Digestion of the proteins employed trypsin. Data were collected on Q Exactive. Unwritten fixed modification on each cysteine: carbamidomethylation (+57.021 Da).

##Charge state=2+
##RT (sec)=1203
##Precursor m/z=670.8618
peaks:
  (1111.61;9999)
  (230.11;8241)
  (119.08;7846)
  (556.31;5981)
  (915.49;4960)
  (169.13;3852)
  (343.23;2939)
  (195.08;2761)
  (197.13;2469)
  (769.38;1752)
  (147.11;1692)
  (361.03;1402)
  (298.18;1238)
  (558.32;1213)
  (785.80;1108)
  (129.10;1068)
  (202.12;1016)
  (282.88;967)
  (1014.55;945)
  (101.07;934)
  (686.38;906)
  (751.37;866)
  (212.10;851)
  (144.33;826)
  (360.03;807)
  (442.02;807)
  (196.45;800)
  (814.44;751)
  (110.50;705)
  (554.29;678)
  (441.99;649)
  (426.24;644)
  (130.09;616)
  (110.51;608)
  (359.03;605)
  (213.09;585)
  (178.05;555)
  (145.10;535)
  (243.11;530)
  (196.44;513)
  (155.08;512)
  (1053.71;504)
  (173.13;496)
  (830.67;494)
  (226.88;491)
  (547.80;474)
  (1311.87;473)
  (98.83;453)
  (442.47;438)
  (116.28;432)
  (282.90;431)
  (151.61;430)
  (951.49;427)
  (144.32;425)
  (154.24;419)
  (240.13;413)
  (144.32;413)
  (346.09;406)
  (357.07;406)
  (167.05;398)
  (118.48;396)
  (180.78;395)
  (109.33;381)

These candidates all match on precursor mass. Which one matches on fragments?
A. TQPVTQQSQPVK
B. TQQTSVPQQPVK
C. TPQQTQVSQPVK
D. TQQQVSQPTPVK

It is A, TQPVTQQSQPVK.

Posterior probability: 99%
Matched peaks: 1111.61 -> y(10), 230.11 -> b(2), 556.31 -> y(10)^2+, 915.49 -> y(8), 169.13 -> int PV-CO, 343.23 -> y(3), 197.13 -> int PV, 147.11 -> y(1), 298.18 -> int PVT, 558.32 -> y(5), 129.10 -> y(1)-H2O, 202.12 -> a(2), 1014.55 -> y(9), 101.07 -> immonium Q, 686.38 -> y(6), 212.10 -> b(2)-H2O, 814.44 -> y(7), 554.29 -> int PVTQQ, 426.24 -> b(4), 130.09 -> y(1)-NH3, 213.09 -> b(2)-NH3